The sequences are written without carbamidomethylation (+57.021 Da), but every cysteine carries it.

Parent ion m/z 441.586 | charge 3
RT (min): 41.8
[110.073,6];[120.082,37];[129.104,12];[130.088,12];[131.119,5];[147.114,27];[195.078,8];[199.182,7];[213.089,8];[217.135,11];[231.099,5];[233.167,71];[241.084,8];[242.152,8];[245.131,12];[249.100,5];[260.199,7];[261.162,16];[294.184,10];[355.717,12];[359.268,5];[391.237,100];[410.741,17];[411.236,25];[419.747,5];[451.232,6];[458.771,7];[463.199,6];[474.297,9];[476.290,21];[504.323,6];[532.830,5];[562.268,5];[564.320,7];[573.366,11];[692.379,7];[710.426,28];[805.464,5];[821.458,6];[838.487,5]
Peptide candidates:
1) Q(deam)EILQHVDVIK - 0.99
Modifications: deamidation on Q1
Theoretical neutral mass: 1321.7242 Da
Source protein: Alpha-N-acetylneuraminate alpha-2,8-sialyltransferase ST8SIA3 (ST8SIA3, O43173)
Protein positions: 102-112
Protein's organism: Homo sapiens
Observed mass: 1321.736 Da
Order taken from the database: Q1-E2
Annotation: Imm-H (110.073), y1-H2O (129.104), y1-NH3 (130.088), y1 (147.114), a2 (231.099), b2-H2O (241.084), y2 (260.199), y6 2+ (355.717), y3 (359.268), y7-H2O 2+ (410.741), y7-NH3 2+ (411.236), y7 2+ (419.747), int HVDV (451.232), y4 (474.297), y8 2+ (476.290), y9 2+ (532.830), y5 (573.366), y6 (710.426), y7-NH3 (821.458), y7 (838.487)

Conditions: Organism(s): Homo sapiens. Digestion enzyme: trypsin. For these spectra the fragmentation method was HCD.